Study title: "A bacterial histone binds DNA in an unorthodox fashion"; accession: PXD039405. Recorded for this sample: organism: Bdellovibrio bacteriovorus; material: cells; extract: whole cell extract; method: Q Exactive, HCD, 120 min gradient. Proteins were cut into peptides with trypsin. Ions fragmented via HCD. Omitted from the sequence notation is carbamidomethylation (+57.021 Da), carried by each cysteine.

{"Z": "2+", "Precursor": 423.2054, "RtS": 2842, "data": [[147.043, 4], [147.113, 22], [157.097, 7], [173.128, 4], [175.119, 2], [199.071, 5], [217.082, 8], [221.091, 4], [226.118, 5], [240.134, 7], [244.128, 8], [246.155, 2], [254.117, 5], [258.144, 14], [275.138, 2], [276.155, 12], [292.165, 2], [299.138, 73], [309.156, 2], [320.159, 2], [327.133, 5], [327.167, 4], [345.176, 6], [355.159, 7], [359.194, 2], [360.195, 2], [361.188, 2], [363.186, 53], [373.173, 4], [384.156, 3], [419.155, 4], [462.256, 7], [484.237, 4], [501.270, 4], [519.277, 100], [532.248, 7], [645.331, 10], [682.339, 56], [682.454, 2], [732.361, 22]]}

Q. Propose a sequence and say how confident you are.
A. YYGVSEK
Assignment confidence: very high
Also possible: none

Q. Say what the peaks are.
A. 147.11 is y1, 157.10 is internal-GV, 199.07 is internal-SE-18, 217.08 is internal-SE, 221.09 is internal-YG, 226.12 is internal-GVS-18, 244.13 is internal-GVS, 258.14 is y2-18, 276.16 is y2, 299.14 is a2, 320.16 is internal-YGV, 327.13 is b2, 345.18 is y3-18, 363.19 is y3, 373.17 is internal-GVSE, 384.16 is b3, 462.26 is y4, 501.27 is y5-18, 519.28 is y5, 682.34 is y6